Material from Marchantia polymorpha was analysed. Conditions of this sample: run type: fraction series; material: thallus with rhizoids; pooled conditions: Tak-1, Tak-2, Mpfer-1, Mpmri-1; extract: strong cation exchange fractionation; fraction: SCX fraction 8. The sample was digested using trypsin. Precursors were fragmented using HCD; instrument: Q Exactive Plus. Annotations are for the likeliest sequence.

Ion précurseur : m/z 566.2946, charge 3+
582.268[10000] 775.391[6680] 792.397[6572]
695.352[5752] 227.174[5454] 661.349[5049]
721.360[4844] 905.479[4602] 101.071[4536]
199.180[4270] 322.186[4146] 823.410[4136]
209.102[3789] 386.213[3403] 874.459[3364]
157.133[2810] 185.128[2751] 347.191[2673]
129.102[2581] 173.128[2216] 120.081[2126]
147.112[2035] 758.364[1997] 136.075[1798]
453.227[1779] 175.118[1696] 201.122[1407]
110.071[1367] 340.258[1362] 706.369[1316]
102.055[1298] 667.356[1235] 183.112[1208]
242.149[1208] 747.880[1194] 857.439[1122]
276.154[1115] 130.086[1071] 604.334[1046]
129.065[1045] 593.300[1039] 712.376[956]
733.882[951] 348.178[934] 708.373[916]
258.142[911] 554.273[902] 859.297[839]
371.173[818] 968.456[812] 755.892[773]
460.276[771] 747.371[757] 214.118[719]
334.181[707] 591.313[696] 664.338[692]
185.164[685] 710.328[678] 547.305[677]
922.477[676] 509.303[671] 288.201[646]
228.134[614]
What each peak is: imm Q (101.071) | imm E (102.055) | imm H (110.071) | y1-H2O (129.102) | y1-NH3 (130.086) | y1 (147.112) | int(IA-CO) (157.133) | int(SI-CO) (173.128) | int(SI-H2O) (183.112) | int(IA) (185.128) | int(SI) (201.122) | b2 (209.102) | int(VN) (214.118) | int(QV) (228.134) | int(IQ) (242.149) | y2-H2O (258.142) | y2 (276.154) | b3 (322.186) | y3 (347.191) | b6²⁺ (348.178) | b4 (453.227) | y4 (460.276) | y5 (547.305) | a5 (554.273) | b5 (582.268) | y7 (661.349) | a6 (667.356) | b6 (695.352) | y8-NH3 (758.364) | y8 (775.391) | b7 (823.410) | y9-NH3 (857.439) | y9 (874.459) | b8 (922.477)
Leading candidate: AHLMEIQVNGGSIAEK
P(correct): 99%
Chemical formula: C72H121N21O24S | Intensity explained: 61% | Bond coverage: 13 of 15 | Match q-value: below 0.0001 | Observed mass: 1695.862 Da
Likely also present: LLIAGASAYPR [z=2] - y1 (175.118) | b2 (227.174) | b3 (340.258) | y5 (593.300) | y6 (664.338) | y7 (721.360) | y8 (792.397) | y9 (905.479)